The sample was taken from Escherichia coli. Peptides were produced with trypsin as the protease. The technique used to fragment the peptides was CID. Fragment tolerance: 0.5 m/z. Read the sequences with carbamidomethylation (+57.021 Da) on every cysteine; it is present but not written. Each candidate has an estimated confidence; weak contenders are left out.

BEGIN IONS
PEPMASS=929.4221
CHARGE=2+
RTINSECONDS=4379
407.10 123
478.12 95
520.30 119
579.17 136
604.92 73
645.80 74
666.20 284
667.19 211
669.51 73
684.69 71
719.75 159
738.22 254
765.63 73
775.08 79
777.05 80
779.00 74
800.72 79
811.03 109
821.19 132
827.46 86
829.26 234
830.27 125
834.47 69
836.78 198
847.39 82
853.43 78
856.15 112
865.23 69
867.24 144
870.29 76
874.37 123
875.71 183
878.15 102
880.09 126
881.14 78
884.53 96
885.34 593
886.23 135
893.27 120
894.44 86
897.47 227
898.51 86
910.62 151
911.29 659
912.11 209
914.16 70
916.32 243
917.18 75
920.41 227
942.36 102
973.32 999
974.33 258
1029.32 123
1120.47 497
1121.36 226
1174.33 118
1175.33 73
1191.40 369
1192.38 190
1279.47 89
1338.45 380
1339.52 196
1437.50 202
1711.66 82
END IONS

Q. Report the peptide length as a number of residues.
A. It contains 17 residues.

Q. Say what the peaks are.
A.
mz,ion
407.10,y3
478.12,y4
579.17,y5
666.20,y6
829.26,y7
916.32,y8
973.32,y9
1120.47,y10
1191.40,y11
1338.45,y12
1437.50,y13
719.75,y13^2+
800.72,y14^2+
836.78,y15^2+
667.19,b6
738.22,b7
885.34,b8
942.36,b9
1029.32,b10
1192.38,b11
1279.47,b12
1711.66,b16
867.24,b8-H2O
1174.33,b11-H2O
920.41,precursor-H2O^2+
830.27,y7 M+1
886.23,b8 M+1
917.18,y8 M+1
974.33,y9 M+1
1121.36,y10 M+1
1175.33,b11-H2O M+1
1339.52,y12 M+1

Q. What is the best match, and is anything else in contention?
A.
  ADAYVM(+15.99)AFGSYSTAM(+15.99)LK	0.99

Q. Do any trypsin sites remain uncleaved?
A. None present.

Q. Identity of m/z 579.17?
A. What appears at m/z 579.17 is y5, namely the last 5 residues (TAMLK), charge 1+.

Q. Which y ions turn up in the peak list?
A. y3, y4, y5, y6, y7, y8, y9, y10, y11, y12, y13, y14 and y15.

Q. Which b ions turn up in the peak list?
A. b6, b7, b8, b9, b10, b11, b12 and b16.